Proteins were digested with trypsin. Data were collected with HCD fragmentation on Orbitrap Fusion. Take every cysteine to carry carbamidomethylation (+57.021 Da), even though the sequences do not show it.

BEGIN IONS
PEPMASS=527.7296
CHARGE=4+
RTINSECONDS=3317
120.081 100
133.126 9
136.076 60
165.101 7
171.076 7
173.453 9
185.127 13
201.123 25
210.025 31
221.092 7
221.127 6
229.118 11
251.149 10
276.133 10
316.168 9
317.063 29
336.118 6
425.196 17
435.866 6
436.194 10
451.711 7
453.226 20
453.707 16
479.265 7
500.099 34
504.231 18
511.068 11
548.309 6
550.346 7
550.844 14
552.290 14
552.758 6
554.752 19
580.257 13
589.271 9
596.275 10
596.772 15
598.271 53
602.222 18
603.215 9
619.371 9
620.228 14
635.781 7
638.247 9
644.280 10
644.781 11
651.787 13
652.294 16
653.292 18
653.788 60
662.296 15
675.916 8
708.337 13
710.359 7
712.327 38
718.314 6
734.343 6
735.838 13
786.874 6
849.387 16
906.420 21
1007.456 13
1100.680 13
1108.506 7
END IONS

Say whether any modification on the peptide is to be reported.
Yes. On the peptide: a heavy SILAC label on R19.

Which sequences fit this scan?
YGDGGSTFQSTTGHCVHMR(+10.01)
How sure: 0.99

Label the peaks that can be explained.
m/z 120.081: immonium F
m/z 136.076: immonium Y
m/z 185.127: y1
m/z 221.092: b2
m/z 276.133: int(FQ)
m/z 316.168: y2
m/z 336.118: b3
m/z 425.196: y6^2+
m/z 453.226: y3
m/z 453.707: y7^2+
m/z 504.231: y8^2+
m/z 552.290: y4
m/z 554.752: y9^2+
m/z 589.271: y10-H2O^2+
m/z 598.271: y10^2+
m/z 620.228: b7-H2O
m/z 638.247: b7
m/z 653.292: y11-H2O^2+
m/z 653.788: y11-NH3^2+
m/z 662.296: y11^2+
m/z 712.327: y5
m/z 735.838: y12^2+
m/z 849.387: y6
m/z 1007.456: y8
m/z 1108.506: y9

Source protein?
Heterogeneous nuclear ribonucleoprotein H (HNRNPH1, P31943), residues 276 to 294.

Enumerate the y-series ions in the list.
y1, y2, y3, y4, y5, y6, y7, y8, y9, y10, y11 and y12.

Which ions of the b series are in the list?
b2, b3 and b7.

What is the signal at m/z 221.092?
m/z 221.092 is assigned as b2, that is, the first 2 residues (YG), charge 1+.